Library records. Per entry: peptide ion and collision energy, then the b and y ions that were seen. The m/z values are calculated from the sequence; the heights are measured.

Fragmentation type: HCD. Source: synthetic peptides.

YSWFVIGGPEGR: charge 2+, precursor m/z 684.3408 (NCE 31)
175.119 50 y1
232.140 90 y2
251.103 40 b2
437.182 100 b3
458.236 60 y4
515.257 250 y5
572.279 889 y6
584.250 80 b4
683.319 30 b5
685.363 999 y7
784.431 679 y8
931.500 500 y9
1117.579 80 y10
1204.611 60 y11

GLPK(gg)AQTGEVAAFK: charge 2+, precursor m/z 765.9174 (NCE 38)
147.113 619 y1
171.113 120 b2
294.181 999 y2
365.218 519 y3
436.255 619 y4
498.759 110 b9(2+)
510.303 40 b4
535.324 270 y5
581.341 40 b5
632.338 80 y11(2+)
664.366 60 y6
680.865 669 y12(2+)
721.388 300 y7
822.436 350 y8
950.494 270 y9
996.511 200 b9
1021.531 749 y10
1263.669 140 y11
1360.722 70 y12

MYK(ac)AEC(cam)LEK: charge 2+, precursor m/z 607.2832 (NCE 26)
147.113 70 y1
276.155 50 y2
295.111 210 b2
389.239 30 y3
460.231 310 y7(2+)
465.217 410 b3
536.254 50 b4
541.763 529 y8(2+)
549.270 120 y4
665.296 20 b5
678.313 230 y5
749.350 859 y6
825.327 20 b6
919.455 999 y7
938.411 10 b7
1067.454 10 b8
1082.519 240 y8

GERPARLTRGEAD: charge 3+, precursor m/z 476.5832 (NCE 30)
134.045 384 y1
187.071 154 b2
205.082 154 y2
334.185 230 b6(2+)
343.172 154 b3
543.289 999 y10(2+)
648.295 77 y6
761.379 154 y7

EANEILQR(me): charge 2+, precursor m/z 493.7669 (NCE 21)
189.135 160 y1
201.087 100 b2
315.130 50 b3
317.193 380 y2
393.727 180 y6(2+)
429.246 40 y7(2+)
430.277 999 y3
444.173 90 b4
543.361 490 y4
557.257 50 b5
670.341 20 b6
672.404 170 y5
786.447 250 y6
857.484 10 y7